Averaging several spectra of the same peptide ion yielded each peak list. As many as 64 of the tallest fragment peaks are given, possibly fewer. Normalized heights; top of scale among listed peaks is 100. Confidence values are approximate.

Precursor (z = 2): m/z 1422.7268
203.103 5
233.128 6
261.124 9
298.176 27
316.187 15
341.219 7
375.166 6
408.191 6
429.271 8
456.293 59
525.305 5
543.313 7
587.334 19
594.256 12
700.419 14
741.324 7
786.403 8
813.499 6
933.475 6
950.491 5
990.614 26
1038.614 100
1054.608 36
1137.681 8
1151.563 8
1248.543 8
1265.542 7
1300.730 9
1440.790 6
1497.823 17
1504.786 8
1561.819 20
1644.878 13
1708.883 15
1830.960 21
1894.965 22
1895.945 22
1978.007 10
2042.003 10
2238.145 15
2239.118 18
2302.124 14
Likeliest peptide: TTLLNPYFGEFGGM(ox)YVPQILMPALR
Conf.: confident, 99%
Other contenders: none found
Chemical formula: C133H202N30O35S2
Calculated monoisotopic mass: 2843.4390 Da
Species: Escherichia coli
Peak identities: 456.29 y4, 587.33 y5, 700.42 y6, 813.50 y7, 1038.61 y9, 1137.68 y10, 1300.73 y11, 1504.79 y13, 1561.82 y14, 1708.88 y15, 1894.97 y17, 2042.00 y18, 2302.12 y20, 1151.56 y20++, 203.10 b2, 316.19 b3, 429.27 b4, 543.31 b5, 950.49 b8, 1440.79 y13-CH4SO, 1497.82 y14-CH4SO, 1644.88 y15-CH4SO, 1830.96 y17-CH4SO, 1978.01 y18-CH4SO, 2238.15 y20-CH4SO, 298.18 b3-H2O, 525.31 b5-H2O, 786.40 b7-NH3, 933.48 b8-NH3, 233.13 PY-CO internal, 261.12 PY internal, 341.22 LLN internal, 375.17 NPY internal, 408.19 PYF internal, 594.26 PYFGE internal, 741.32 PYFGEF internal, 1895.95 y17 13C, 2239.12 y20-CH4SO 13C

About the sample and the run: This sample is of Escherichia coli origin. Fragmentation was carried out by HCD.